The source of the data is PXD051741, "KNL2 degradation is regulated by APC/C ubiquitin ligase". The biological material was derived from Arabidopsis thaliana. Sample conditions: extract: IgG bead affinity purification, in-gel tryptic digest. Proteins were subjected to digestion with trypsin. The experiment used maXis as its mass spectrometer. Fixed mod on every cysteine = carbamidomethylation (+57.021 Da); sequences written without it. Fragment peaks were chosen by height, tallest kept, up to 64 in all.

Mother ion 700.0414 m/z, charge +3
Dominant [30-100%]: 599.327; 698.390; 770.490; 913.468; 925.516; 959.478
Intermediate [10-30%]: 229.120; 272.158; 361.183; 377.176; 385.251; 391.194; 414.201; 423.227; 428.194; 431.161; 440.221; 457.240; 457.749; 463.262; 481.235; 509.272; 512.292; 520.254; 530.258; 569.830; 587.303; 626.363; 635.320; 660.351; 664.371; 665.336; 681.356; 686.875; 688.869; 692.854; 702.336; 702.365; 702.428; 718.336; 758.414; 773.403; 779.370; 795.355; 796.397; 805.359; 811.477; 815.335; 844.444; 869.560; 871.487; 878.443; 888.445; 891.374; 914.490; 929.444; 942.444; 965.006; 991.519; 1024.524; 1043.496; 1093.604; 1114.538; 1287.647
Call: SDTDKLIADLTNLVSSHIR - 90%
Modifications: none | Theoretical neutral mass: 2097.1066 Da | Mass error: -2.0 ppm | Intensity explained: 35% | Bonds covered: 8 of 18 | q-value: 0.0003
Fragment ions:
512.292: y4
599.327: y5
698.390: y6
811.477: y7
925.516: y8
463.262: y8++
773.403: b7
844.444: b8
959.478: b9
587.303: b11++
1287.647: b12
681.356: y6-NH3
942.444: b9-NH3
635.320: b12-H2O++